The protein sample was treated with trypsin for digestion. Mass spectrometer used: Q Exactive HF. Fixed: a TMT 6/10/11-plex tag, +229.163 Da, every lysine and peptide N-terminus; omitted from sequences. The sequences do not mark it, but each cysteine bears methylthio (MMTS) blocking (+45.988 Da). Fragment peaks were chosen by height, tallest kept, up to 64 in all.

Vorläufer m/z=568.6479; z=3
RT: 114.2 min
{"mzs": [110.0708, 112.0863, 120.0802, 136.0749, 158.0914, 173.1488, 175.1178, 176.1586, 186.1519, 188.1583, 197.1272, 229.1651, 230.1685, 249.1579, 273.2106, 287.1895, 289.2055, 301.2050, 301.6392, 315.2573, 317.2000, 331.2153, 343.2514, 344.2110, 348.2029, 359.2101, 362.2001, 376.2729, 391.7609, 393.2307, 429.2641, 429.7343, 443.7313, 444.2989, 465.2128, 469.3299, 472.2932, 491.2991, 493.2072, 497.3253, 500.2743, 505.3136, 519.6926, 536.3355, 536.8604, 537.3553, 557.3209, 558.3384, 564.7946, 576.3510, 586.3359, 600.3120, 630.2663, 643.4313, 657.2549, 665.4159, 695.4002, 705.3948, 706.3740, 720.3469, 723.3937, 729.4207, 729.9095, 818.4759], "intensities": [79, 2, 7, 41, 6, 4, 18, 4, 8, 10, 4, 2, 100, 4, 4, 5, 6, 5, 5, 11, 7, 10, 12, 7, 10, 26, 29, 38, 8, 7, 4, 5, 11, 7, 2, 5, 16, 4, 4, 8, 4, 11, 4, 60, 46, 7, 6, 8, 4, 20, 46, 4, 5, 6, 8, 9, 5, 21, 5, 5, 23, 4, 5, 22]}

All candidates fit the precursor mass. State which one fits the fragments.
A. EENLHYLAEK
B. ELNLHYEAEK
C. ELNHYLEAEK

Option C. b and y ion matches: 6 for A, 10 for B and 14 for C.

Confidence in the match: 0.99
Peak assignments: 230.1685 = intact tag | 110.0708 = immonium H | 586.3359 = b3 | 136.0749 = immonium Y | 376.2729 = y1 | 362.2001 = b4 2+ | 359.2101 = b1 | 723.3937 = b4 | 818.4759 = y5 | 705.3948 = y4 | 576.3510 = y3 | 472.2932 = b2 | 443.7313 = b5 2+ | 505.3136 = y2 | 331.2153 = a1 | 558.3384 = a3 | 444.2989 = a2 | 695.4002 = a4 | 706.3740 = b4-NH3 | 600.3120 = b8 2+ | 564.7946 = b7 2+ | 500.2743 = b6 2+